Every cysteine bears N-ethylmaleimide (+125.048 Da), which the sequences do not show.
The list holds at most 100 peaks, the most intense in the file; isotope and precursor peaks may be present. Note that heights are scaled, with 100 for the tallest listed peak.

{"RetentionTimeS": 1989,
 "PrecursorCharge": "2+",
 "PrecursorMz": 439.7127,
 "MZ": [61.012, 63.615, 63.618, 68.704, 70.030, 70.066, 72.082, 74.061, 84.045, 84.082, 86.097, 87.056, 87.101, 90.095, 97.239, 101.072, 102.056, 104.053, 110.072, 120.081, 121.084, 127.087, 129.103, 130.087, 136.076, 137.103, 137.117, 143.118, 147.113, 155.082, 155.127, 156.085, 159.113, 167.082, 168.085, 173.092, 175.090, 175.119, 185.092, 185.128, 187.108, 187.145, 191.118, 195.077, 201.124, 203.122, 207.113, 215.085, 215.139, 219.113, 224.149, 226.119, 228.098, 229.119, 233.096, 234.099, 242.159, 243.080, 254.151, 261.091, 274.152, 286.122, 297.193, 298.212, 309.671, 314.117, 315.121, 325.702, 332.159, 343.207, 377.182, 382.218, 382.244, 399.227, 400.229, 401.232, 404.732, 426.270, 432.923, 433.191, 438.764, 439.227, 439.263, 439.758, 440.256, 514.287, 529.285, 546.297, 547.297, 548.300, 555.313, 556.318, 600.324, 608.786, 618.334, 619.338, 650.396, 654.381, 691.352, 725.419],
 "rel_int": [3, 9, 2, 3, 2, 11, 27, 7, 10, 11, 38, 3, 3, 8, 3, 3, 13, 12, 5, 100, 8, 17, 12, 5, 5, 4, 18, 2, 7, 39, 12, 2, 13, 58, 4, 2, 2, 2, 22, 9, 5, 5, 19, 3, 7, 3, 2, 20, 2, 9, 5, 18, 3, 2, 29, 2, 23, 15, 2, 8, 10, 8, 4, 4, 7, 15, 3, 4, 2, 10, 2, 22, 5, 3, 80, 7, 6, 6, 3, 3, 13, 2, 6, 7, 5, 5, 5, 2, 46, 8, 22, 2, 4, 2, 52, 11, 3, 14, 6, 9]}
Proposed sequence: EMAFGTSK(+8)
P(correct): 99%
Lower-ranked matches: none close
Molecular formula: C31[13C]6H59N7[15N]2O13S
Mass error: +1.5 ppm
Explained intensity: 51%
Bond coverage: 6 of 7
Observed mass: 877.411 Da
Stretches of unproven order: E1-M2
Matched peaks: [(74.061, "imm. T"), (84.045, "imm. E-18"), (102.056, "a1"), (104.053, "imm. M"), (120.081, "imm. F"), (121.084, "imm. F 13C"), (137.117, "y1-18"), (155.127, "y1"), (191.118, "int(AF-28)"), (219.113, "int(AF)"), (224.149, "y2-18"), (233.096, "a2"), (234.099, "a2 13C"), (242.159, "y2"), (243.080, "b2-18"), (261.091, "b2"), (274.152, "y5^2+"), (309.671, "y6^2+"), (314.117, "b3-18"), (315.121, "b3-18 13C"), (343.207, "y3"), (377.182, "int(AFGT)"), (382.218, "y4-18"), (400.229, "y4"), (401.232, "y4 13C"), (529.285, "y5-18"), (547.297, "y5"), (548.300, "y5 13C"), (600.324, "y6-18"), (618.334, "y6"), (619.338, "y6 13C")]

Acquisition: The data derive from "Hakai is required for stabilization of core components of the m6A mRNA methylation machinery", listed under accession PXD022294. This sample is of Drosophila melanogaster origin. Conditions of this sample: strain: S2R+; material: cells; silac mix: Hakai knockdown (heavy) vs lacZ control knockdown (light), forward. Enzymatic digestion was performed using trypsin. Fragment spectra were generated by HCD and measured on Q Exactive Plus.